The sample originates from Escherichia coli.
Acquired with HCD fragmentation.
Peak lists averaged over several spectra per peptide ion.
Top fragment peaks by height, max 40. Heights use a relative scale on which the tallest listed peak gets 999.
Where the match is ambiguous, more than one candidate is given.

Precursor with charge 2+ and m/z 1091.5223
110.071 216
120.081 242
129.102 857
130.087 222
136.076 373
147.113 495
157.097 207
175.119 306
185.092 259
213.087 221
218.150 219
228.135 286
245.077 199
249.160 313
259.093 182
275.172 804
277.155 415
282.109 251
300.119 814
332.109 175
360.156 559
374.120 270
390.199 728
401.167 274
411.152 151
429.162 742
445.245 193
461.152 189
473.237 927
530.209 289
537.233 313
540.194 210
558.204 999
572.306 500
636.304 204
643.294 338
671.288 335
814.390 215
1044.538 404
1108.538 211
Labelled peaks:
* 147.113 = y1
* 218.150 = y2
* 275.172 = y3
* 390.199 = y4
* 537.233 = y5
* 636.304 = y6
* 1108.538 = y10
* 185.092 = b2
* 300.119 = b3
* 429.162 = b4
* 558.204 = b5
* 671.288 = b6
* 129.102 = y1-H2O
* 130.087 = y1-NH3
* 473.237 = y5-CH4SO
* 572.306 = y6-CH4SO
* 1044.538 = y10-CH4SO
* 282.109 = b3-H2O
* 411.152 = b4-H2O
* 540.194 = b5-H2O
* 157.097 = a2
* 401.167 = a4
* 530.209 = a5
* 643.294 = a6
* 213.087 = int. PD
* 245.077 = int. DE
* 259.093 = int. EE
* 332.109 = int. SDE
* 360.156 = int. PDF
* 374.120 = int. DEE
* 461.152 = int. SDEE
* 120.081 = imm F
Proposed peptide: PSDEELAGFKPDFIVM[Oxidation]N[Deamidated]GAK
Conf.: 99%
PTMs: oxidation on M16 and deamidation on N17
Chemical formula: C97H148N22O33S
Calculated mass: 2181.0300 Da
Explained intensity: 85%
Cleavages seen: 12 of 19